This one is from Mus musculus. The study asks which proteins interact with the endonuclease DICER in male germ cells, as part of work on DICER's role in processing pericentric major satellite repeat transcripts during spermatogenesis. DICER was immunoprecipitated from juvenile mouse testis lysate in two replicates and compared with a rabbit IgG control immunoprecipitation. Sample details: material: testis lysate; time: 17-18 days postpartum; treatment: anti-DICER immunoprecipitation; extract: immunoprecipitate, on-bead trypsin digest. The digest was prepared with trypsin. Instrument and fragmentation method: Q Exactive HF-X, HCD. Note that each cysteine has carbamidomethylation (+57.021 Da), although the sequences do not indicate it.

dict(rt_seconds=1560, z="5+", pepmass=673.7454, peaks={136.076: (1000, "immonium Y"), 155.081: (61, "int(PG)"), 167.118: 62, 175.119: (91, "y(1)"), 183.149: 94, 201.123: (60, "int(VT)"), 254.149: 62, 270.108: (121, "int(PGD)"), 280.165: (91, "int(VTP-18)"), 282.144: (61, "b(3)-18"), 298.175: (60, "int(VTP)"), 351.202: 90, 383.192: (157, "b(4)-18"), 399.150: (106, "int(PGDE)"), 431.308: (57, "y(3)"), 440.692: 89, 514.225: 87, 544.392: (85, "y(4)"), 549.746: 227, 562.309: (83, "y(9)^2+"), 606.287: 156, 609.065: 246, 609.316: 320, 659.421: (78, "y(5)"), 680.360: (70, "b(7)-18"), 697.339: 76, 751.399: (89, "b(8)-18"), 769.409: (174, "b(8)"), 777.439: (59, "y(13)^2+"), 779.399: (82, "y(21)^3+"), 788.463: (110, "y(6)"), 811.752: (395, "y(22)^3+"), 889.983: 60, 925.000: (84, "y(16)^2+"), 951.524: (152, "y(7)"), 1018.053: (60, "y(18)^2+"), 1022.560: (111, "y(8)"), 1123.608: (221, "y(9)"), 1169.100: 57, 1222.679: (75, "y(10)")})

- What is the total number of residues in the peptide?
  31 residues in total.

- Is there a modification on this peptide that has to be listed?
  No, there is none to report.

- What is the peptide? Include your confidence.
  EAVTPLSAYPGDESVASHFALVTAYEDIKKR, probability 99%

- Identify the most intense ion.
  The identity of the m/z 136.076 peak is immonium Y: the immonium ion of tyrosine.

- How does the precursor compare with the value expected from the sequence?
  The m/z calculates to 673.7470, so the error is -2.4 ppm.

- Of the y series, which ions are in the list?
  y1, y3, y4, y5, y6, y7, y8, y9, y10, y13, y16, y18, y21 and y22.

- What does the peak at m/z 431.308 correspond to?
  The ion observed at m/z 431.308 is y(3). It represents the last 3 residues (KKR), charge 1+.